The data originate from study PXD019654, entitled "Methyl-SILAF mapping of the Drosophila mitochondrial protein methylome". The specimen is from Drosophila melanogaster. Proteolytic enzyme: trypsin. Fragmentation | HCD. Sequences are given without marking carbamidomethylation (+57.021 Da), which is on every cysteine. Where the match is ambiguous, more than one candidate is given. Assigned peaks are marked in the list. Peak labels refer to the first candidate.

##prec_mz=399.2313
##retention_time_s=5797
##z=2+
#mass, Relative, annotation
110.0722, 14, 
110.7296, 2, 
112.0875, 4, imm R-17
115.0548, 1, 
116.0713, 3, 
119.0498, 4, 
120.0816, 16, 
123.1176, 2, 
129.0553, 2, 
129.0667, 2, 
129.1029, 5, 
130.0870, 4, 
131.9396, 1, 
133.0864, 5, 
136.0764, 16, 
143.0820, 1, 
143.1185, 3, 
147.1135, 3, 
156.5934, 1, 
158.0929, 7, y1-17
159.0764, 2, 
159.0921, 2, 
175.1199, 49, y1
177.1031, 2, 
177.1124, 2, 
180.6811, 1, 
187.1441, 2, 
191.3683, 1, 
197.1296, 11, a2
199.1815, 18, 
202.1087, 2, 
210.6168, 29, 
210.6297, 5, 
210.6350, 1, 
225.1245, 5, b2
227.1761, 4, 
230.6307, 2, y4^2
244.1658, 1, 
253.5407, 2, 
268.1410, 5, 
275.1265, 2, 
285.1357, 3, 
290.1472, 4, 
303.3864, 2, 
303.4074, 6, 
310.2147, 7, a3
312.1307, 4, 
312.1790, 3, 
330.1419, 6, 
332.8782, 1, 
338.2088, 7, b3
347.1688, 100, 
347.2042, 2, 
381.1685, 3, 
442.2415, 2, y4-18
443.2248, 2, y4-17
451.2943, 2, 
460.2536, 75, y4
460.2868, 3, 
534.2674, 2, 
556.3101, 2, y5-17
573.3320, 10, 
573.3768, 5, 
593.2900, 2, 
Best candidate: [Gln->pyro-Glu]-QIIVEGR - tentative
Observed mass: 796.448 Da